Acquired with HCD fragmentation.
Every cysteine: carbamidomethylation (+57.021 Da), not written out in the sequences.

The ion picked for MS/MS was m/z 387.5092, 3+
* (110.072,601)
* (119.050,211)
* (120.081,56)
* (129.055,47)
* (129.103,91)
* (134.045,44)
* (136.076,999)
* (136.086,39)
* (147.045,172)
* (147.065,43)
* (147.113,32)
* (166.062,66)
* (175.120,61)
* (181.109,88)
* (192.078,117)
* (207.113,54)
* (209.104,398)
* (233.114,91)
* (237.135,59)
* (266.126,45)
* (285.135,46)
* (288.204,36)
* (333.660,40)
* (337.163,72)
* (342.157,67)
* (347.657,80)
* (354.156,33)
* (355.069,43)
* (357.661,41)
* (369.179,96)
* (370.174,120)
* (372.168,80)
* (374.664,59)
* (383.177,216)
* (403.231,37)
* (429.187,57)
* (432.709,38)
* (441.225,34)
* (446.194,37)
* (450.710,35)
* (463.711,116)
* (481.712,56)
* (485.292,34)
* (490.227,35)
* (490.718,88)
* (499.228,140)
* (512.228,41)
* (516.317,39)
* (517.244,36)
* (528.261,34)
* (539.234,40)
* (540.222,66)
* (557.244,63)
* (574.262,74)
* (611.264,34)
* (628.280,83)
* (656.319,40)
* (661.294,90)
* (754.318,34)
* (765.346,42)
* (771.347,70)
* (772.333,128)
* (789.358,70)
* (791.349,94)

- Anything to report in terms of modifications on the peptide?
  None.

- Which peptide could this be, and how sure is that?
  YAHQSGFHVD (99%)

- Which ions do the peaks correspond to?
  y1 (134.045) | y2 (233.114) | y3 (370.174) | y4 (517.244) | y5 (574.262) | y6 (661.294) | y7 (789.358) | y8 2+ (463.711) | y9 2+ (499.228) | b3 (372.168) | b7 (791.349) | y7-H2O (771.347) | y7-NH3 (772.333) | y9-H2O 2+ (490.227) | y9-NH3 2+ (490.718) | b3-H2O (354.156) | a2 (207.113) | AH-CO internal (181.109) | AH internal (209.104) | HV internal (237.135) | HQ internal (266.126) | FH internal (285.135) | AHQ internal (337.163) | GFH internal (342.157) | SGFH internal (429.187) | GFHV internal (441.225) | imm. H (110.072) | imm. F (120.081) | imm. Y (136.076)